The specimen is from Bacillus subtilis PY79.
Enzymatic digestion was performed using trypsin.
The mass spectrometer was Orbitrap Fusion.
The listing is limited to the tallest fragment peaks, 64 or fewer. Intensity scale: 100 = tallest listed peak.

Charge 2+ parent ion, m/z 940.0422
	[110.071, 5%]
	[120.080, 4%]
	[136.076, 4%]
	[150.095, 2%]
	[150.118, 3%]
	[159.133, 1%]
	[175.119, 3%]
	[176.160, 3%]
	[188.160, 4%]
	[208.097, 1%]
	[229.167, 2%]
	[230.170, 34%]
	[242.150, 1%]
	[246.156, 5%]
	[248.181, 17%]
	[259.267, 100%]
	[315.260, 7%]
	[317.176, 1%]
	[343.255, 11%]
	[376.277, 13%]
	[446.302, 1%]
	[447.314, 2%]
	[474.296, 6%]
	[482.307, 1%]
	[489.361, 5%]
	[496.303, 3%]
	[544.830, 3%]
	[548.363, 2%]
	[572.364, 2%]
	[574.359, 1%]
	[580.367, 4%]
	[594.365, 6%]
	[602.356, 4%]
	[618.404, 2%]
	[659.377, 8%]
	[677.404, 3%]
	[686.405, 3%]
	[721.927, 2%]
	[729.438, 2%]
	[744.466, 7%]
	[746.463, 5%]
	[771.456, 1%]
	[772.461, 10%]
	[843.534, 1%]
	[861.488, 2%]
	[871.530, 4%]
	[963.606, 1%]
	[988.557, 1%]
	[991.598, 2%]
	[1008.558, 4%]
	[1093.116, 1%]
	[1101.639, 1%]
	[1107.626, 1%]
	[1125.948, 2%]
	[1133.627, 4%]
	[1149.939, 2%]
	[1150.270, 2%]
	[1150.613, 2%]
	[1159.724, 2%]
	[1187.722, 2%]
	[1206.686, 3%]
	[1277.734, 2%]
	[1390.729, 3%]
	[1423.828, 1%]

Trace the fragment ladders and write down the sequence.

In neutral form, the 2+ precursor at m/z 940.0422 has a mass of 1878.070 Da.

y series (read from the C-terminus; start 19.018, water plus a proton):
y1 376.277: +357.259 = K(+229.16)
y2 489.361: +113.084 = L/I
y3 618.404: +129.043 = E
y4 746.463: +128.059 = Q
y5 861.488: +115.025 = D
y6 1008.558: +147.070 = F
y7 1107.626: +99.068 = V
y9 1277.734: +170.108 = maybe A + V, or G + L/I; order not shown
Remaining mass between the last y ion and MH+: 601.34 = a gap that this step does not resolve

Reading from the N-terminal end, the b series starts at a proton (1.007):
b1 343.255: +342.248 = L/I with the terminal +229.16
b2 474.296: +131.041 = M
b3 602.356: +128.060 = Q
b4 659.377: +57.021 = G
b5 772.461: +113.084 = L/I
b6 871.530: +99.069 = V
b8 1133.627: +262.097 = maybe D + F, or M + M; order not shown
b10 1390.729: +257.102 = maybe A + W, or C(+57.02) + P, or E + Q; order not shown
Interval from the last b ion to the full peptide (MH+ less H2O): 470.34 = maybe K(+229.16) + L/I; order not shown

The peptide assignment is [TMT6plex]-LMQGLVFDQELK[TMT6plex], for which the calculated mass is 1878.069 Da. Note that the steps do not separate L from I.

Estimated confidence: almost certain, 99%
Peak identities:
120.08,imm F
230.17,intact tag
315.26,a1
343.26,b1
376.28,y1
446.30,a2
474.30,b2
489.36,y2
574.36,a3
602.36,b3
618.40,y3
659.38,b4
729.44,y4-NH3
744.47,a5
746.46,y4
772.46,b5
843.53,a6
861.49,y5
871.53,b6
1008.56,y6
1107.63,y7
1133.63,b8
1277.73,y9
1390.73,b10
Probably co-isolated: [TMT6plex]-FK[TMT6plex]QEPVPSAVILDM[Oxidation]LETAK[TMT6plex] (3+, m/z 940.54): y2 447.31, y3 548.36, y4 677.40, b4 991.60, b6 1187.72